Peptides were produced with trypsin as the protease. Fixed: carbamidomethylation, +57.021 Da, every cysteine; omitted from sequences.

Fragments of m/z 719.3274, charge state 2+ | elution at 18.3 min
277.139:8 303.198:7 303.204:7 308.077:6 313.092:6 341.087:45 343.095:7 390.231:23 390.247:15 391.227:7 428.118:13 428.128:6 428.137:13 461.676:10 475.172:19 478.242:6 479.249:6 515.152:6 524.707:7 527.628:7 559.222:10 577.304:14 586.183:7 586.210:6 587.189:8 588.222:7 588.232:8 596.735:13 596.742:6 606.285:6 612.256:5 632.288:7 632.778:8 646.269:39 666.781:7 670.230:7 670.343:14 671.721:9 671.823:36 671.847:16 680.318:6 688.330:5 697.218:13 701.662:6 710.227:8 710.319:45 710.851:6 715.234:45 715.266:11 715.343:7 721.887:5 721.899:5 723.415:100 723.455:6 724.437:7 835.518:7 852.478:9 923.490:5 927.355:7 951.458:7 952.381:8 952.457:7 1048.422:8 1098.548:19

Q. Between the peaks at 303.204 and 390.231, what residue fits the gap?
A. A gap of 87.027 fits serine (S), residue mass 87.032.

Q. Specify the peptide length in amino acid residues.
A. Length: 13 residues.

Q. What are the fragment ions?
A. y3+ +GVK at 303.204, y4+ +S at 390.231, y7+ +PHV at 723.415, y9+ +AE at 923.490, b2+ +PY[Phospho] at 341.087, b3+ +S at 428.118, b4+ +S at 515.152, b5+ +A at 586.183, b6+ +E at 715.234, b8++ +PH at 475.172, b9+ +V at 1048.422, b9++ at 524.707, b11++ +SG at 596.735, b12++ +V at 646.269, b6-H2O+ at 697.218, b10-H2O++ at 559.222, a2+ at 313.092, p-H3PO4++ at 670.343, p-H2O++ at 710.319, int(PHVSG) at 478.242, int(PHVSGV) at 577.304

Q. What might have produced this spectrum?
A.
  PY[Phospho]SSAEPHVSGVK, almost certain, 99%

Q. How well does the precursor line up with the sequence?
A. The calculated m/z comes out at 719.3241, for an error of +4.5 ppm.